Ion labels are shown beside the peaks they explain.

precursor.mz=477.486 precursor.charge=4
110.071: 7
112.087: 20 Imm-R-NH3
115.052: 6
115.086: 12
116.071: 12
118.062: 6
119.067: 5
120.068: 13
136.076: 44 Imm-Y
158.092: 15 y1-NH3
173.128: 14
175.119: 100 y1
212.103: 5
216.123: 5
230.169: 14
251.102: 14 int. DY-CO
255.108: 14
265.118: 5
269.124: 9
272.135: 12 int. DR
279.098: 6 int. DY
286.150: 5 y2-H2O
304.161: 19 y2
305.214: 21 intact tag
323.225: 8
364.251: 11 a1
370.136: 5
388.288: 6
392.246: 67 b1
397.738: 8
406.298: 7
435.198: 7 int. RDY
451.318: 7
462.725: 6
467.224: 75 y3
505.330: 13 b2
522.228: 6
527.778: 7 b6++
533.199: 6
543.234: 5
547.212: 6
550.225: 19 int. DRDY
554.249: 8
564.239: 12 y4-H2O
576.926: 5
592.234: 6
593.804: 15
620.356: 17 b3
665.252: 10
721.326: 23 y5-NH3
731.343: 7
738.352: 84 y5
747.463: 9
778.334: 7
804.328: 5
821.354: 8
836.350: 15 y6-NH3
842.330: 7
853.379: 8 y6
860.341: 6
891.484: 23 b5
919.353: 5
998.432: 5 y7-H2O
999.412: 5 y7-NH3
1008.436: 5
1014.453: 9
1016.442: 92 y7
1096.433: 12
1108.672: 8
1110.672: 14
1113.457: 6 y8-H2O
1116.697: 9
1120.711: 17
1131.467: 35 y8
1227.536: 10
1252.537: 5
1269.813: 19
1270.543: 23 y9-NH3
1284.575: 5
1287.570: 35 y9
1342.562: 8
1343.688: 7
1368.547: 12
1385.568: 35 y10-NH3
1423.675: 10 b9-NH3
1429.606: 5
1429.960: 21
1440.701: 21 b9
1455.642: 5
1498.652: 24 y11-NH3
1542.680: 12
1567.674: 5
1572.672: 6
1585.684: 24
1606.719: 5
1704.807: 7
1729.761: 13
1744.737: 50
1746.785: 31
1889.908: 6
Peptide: [TMTpro]-SIDRDYDRDYER - 99%
Mods: a TMTpro tag on the N-terminus | Elemental formula: C74[13C]7H124N22[15N]2O29 | Calculated monoisotopic mass: 1905.9142 Da | Explained intensity: 60% | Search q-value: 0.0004 | Protein match: Tight junction protein 2 (Tjp2, Q9Z0U1)

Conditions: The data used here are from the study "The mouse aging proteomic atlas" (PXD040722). The biological source of the sample is Mus musculus. Sample details: strain: C57BL/6J; genotype: wild type; mixed in run: ages 6, 15, 24 and 30 months. Digestion enzyme: trypsin. Run on Orbitrap Fusion Lumos.